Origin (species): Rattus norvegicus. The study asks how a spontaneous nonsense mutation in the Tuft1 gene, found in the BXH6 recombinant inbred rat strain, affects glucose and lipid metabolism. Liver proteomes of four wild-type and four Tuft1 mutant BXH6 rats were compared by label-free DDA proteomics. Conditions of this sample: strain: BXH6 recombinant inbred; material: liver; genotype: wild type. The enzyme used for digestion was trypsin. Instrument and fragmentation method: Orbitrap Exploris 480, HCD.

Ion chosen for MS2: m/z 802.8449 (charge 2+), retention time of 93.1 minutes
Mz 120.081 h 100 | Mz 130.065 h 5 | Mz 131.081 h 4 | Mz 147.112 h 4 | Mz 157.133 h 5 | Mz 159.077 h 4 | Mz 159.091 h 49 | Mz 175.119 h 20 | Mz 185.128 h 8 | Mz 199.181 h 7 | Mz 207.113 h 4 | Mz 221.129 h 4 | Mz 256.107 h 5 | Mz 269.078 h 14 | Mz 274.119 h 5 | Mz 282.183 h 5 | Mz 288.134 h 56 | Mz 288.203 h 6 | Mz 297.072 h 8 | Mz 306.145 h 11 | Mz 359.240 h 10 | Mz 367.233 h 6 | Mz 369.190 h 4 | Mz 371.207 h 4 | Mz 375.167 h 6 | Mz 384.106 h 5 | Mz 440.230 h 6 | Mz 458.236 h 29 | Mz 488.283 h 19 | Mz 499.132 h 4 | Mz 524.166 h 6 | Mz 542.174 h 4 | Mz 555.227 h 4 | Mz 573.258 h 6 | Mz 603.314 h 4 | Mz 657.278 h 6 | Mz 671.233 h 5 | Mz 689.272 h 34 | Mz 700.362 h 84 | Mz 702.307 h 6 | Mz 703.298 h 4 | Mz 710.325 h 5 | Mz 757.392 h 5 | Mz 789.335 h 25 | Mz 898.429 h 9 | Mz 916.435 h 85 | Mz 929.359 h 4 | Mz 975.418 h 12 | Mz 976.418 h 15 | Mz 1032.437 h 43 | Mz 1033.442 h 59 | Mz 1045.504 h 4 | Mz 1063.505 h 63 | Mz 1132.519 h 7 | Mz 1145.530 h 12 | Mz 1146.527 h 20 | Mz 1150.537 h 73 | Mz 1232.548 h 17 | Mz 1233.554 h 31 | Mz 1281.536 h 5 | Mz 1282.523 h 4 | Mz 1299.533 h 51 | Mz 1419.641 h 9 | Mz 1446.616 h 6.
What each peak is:
175.119 → y1+
288.203 → y2+
359.240 → y3+
488.283 → y4+
603.314 → y5+
700.362 → y6+
916.435 → y8+
1063.505 → y9+
1150.537 → y10+
1299.533 → y11+
159.077 → b2+
306.145 → b3+
542.174 → b5+
898.429 → y8-H2O+
1045.504 → y9-H2O+
1132.519 → y10-H2O+
288.134 → b3-H2O+
524.166 → b5-H2O+
671.233 → b6-H2O+
131.081 → a2+
269.078 → int(FC(+45.99)-CO)
297.072 → int(FC(+45.99))
384.106 → int(FC(+45.99)S)
499.132 → int(C(+45.99)SFD)
120.081 → immonium F
Candidates: {"GTFC(+45.99)SFDTPDEAIR": "99%"}
Mods: methylthio (MMTS) blocking on C4
Formula: C68H101N17O24S2
Matched intensity: 57%
Bonds covered: 11 of 13
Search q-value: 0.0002
From protein: 4-aminobutyrate aminotransferase, mitochondrial (Abat, P50554)
Taxon: Rattus norvegicus
Likely co-fragmented peptide: LAWSLGWSEDGPER/2 at m/z 801.88, with b2+ 185.128, b3+ 371.207, b4+ 458.236, y5+ 573.258, y6+ 702.307, y7+ 789.335, y8+ 975.418, y9+ 1032.437, b10+ 1145.530, y11+ 1232.548